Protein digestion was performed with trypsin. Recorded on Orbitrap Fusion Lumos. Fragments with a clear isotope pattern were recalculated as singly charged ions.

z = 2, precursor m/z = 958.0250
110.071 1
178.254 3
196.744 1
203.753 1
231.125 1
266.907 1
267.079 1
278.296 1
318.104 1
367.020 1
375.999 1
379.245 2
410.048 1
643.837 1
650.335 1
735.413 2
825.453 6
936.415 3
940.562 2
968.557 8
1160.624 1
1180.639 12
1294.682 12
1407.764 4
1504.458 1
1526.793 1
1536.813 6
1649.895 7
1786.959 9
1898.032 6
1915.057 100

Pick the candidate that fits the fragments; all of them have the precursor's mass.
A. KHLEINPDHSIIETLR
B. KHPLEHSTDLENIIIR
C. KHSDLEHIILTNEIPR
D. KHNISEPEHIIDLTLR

A (KHLEINPDHSIIETLR). The b and y ion matches total 11 for A, 3 for B, 3 for C and 4 for D.

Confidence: 0.99
Fragment matches: 968.56 is y8 | 1180.64 is y10 | 1294.68 is y11 | 1407.76 is y12 | 1536.81 is y13 | 1649.90 is y14 | 825.45 is y14²⁺ | 1786.96 is y15 | 379.25 is b3 | 735.41 is b6 | 1526.79 is b13 | 1915.06 is parent | 110.07 is imm. H